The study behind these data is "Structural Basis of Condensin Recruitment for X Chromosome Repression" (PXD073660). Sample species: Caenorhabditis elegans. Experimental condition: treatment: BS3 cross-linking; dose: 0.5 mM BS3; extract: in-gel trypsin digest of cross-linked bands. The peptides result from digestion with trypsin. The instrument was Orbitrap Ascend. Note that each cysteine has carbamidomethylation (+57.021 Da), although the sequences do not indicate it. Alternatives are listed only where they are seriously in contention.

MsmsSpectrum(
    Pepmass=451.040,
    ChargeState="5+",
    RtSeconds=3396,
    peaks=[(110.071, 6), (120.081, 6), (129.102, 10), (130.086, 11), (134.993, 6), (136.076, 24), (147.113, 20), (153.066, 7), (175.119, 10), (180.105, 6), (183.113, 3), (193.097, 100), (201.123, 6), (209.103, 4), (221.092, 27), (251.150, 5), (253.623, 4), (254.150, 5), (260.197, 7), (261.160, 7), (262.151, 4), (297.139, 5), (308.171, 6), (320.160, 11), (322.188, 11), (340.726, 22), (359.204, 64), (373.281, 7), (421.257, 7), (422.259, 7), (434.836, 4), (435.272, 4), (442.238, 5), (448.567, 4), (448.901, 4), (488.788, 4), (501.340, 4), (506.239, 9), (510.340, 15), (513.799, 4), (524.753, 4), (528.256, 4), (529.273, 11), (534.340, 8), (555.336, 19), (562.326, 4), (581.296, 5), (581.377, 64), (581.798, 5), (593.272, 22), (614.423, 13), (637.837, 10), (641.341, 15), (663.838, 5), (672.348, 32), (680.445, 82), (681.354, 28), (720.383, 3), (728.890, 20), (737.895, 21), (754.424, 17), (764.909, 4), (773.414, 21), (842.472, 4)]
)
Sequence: KVHIN(deam)GCHTLLSLALSM(ox)PSR, highly likely, 90%
Modifications: deamidation on N5 and oxidation on M17
Intensity explained: 32%
Backbone bonds with an ion: 11 of 19
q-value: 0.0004
Source protein: Condensin complex subunit dpy-26 (dpy-26, G5EGE9)
Order not shown by the fragments: K1-T9
Peak annotations: 175.12 (y1), 262.15 (y2), 359.20 (y3), 180.11 (y3(2+)), 506.24 (y4), 253.62 (y4(2+)), 593.27 (y5), 297.14 (y5(2+)), 524.75 (b9(2+)), 581.30 (b10(2+)), 637.84 (b11(2+)), 681.35 (b12(2+)), 737.90 (b13(2+)), 773.41 (b14(2+)), 442.24 (y4-64), 529.27 (y5-64), 672.35 (b12-18(2+)), 728.89 (b13-18(2+)), 110.07 (H immonium), 581.80 (b10(2+) 13C)